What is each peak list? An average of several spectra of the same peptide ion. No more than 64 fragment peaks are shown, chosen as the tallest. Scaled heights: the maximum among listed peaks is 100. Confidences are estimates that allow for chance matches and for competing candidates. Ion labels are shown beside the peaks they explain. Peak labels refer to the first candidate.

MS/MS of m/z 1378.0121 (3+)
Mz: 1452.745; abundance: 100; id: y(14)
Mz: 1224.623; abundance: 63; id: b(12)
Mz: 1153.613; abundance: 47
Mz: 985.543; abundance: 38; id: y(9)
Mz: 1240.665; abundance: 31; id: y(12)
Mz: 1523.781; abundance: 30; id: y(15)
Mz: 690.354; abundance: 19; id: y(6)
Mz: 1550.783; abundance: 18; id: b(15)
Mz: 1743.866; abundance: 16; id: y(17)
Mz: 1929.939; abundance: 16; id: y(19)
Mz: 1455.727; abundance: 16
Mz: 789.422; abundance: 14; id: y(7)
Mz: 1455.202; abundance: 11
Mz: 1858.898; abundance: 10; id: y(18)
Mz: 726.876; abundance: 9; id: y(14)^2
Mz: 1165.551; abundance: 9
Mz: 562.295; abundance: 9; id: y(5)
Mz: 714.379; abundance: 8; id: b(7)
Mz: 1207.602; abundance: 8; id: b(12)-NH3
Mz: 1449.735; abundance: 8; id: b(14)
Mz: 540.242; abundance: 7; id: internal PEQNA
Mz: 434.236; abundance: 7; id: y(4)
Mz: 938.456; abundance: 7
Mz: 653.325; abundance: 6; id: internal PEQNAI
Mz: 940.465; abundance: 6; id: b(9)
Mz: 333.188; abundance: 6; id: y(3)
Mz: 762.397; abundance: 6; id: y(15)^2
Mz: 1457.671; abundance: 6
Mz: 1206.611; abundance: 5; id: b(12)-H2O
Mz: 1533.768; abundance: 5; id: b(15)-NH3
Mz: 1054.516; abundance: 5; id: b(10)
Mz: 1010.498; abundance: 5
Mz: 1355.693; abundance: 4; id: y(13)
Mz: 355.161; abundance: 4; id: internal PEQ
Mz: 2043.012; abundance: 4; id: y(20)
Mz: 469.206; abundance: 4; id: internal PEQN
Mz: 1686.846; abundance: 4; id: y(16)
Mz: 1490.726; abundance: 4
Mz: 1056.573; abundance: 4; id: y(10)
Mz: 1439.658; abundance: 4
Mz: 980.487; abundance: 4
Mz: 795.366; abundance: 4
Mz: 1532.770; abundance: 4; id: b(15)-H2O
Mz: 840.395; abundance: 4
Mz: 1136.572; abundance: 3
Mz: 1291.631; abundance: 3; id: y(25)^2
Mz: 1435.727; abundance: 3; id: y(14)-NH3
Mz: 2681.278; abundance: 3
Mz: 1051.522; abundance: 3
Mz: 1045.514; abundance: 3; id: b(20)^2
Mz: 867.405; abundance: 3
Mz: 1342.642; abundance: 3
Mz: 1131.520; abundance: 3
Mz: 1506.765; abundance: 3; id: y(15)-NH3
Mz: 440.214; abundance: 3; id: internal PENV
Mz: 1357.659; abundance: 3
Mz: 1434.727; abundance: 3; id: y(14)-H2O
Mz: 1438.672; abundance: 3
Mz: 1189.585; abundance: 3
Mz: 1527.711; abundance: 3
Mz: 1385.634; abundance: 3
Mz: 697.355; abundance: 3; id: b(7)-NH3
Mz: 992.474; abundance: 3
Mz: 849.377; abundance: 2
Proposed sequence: SKPVSTNPENVAPQTPEQNAIADGYAPDSPAPVVQQTSAR
Assignment confidence: 0.99
Other candidates: none found
Mods: none
Formula: C176H279N51O64
Theoretical neutral mass: 4131.0145 Da
From protein: Outer membrane protein TolC (tolC, P02930)
Position in protein: 442-481
Residues whose order the peaks leave open: S1-N7, P8-E9, V11-A12, P13-Q14, P16-A20, S29-P30, P32-V33, S38-R40

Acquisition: The biological material was derived from Escherichia coli. Fragmentation | HCD.